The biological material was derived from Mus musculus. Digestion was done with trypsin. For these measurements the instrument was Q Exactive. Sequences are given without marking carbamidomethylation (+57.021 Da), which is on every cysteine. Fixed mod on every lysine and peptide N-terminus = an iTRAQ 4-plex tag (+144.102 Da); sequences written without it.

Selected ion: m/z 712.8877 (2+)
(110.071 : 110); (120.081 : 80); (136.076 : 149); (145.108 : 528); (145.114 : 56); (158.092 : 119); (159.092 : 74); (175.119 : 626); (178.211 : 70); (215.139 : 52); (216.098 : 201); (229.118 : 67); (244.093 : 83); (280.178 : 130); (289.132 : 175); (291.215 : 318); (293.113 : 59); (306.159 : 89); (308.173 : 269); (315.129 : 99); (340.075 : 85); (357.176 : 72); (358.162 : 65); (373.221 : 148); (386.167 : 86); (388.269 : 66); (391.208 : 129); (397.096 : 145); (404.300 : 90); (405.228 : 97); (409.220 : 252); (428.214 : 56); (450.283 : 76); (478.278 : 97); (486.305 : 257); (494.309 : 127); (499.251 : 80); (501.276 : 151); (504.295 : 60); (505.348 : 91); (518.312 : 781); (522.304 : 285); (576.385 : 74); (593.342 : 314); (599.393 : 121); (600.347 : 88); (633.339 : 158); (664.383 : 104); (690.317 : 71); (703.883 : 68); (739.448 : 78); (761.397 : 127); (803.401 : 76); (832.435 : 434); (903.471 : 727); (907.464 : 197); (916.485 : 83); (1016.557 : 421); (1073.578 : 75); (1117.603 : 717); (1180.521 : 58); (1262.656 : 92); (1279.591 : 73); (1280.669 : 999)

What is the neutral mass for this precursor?
It is 1423.761 Da, since (m/z − 1.00728) × 2 gives that value.

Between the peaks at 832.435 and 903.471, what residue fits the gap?
The two peaks differ by 71.036; this matches alanine (A), residue mass 71.037.

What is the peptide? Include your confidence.
1) YTLAAQDLVMR [secure]

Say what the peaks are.
  136.076 immonium Y
  145.108 intact tag
  158.092 y1-NH3
  175.119 y1
  215.139 internal TL
  216.098 internal QD-CO
  229.118 internal DL
  244.093 internal QD
  280.178 a1
  289.132 y2-NH3
  306.159 y2
  308.173 b1
  315.129 internal AQD
  357.176 internal QDL
  386.167 internal AAQD
  391.208 b2-H2O
  405.228 y3
  409.220 b2
  428.214 internal AQDL
  494.309 a3
  504.295 b3-H2O
  518.312 y4
  522.304 b3
  593.342 b4
  633.339 y5
  664.383 b5
  703.883 prec-H2O^2+
  761.397 y6
  832.435 y7
  903.471 y8
  907.464 b7
  1016.557 y9
  1117.603 y10